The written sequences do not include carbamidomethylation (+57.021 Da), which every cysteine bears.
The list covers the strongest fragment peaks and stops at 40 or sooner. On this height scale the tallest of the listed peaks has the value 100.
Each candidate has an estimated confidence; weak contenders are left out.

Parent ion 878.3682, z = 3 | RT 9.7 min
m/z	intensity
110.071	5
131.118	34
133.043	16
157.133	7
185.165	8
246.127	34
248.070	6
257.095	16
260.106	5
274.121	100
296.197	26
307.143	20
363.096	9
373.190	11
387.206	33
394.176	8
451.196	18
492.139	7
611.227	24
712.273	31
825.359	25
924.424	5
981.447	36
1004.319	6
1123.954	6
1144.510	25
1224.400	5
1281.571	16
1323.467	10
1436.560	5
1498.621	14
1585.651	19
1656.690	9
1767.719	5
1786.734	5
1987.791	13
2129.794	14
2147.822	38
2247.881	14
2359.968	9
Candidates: {"LCLVCSDEASGCHYGVLTCGSCK": "99%"}
Modifications: only the fixed ones
Intensity explained: 81%
Cleavages seen: 17 of 22
Precursor neutral mass: 2632.083 Da
Fragment annotation: 307.14 is y_2 | 394.18 is y_3 | 451.20 is y_4 | 611.23 is y_5 | 712.27 is y_6 | 825.36 is y_7 | 924.42 is y_8 | 981.45 is y_9 | 1144.51 is y_10 | 1281.57 is y_11 | 1498.62 is y_13 | 1585.65 is y_14 | 1656.69 is y_15 | 1987.79 is y_18 | 2147.82 is y_19 | 1123.95 is y_20^2 | 2359.97 is y_21 | 274.12 is b_2 | 387.21 is b_3 | 1767.72 is y_16-H2O | 2129.79 is y_19-H2O | 246.13 is a_2 | 248.07 is int CS | 260.11 is int VC | 363.10 is int CSD | 373.19 is int CLV | 492.14 is int CSDE | 110.07 is imm. H | 133.04 is imm. C(cam)

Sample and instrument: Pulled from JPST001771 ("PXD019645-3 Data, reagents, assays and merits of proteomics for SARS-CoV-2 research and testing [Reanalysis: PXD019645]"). Conditions of this sample: material: cells. The proteins had been digested by trypsin. Instrument for these spectra: Orbitrap Fusion Lumos.